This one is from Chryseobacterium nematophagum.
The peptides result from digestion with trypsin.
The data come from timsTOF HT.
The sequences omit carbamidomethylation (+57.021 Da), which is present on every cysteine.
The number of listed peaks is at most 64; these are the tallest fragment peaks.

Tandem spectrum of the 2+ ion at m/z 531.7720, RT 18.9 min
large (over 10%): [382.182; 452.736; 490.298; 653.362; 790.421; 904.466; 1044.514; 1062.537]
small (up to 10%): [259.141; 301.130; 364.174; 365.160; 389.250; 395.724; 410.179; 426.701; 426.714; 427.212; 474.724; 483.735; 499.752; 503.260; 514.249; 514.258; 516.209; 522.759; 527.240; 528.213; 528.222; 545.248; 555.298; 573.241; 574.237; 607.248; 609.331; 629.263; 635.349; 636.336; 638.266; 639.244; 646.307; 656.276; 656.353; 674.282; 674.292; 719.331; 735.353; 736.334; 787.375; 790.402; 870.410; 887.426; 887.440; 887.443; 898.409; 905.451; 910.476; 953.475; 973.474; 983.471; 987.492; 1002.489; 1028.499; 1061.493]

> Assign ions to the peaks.
389.25 = y3 +ITR; 490.30 = y4 +T; 653.36 = y5 +Y; 790.42 = y6 +H; 904.47 = y7 +N; 452.74 = y7²⁺; 503.26 = y8²⁺ +T; 410.18 = b4; 573.24 = b5 +Y; 674.29 = b6 +T; 787.38 = b7 +I; 259.14 = y2-NH3; 635.35 = y5-H2O; 636.34 = y5-NH3; 887.44 = y7-NH3; 656.28 = b6-H2O; 870.41 = b8-H2O; 382.18 = a4; 545.25 = a5; 1062.54 = precursor; 301.13 = internal HY

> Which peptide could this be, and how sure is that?
GTNHYTITR
Confidence in the match: 0.99

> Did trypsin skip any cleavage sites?
Zero.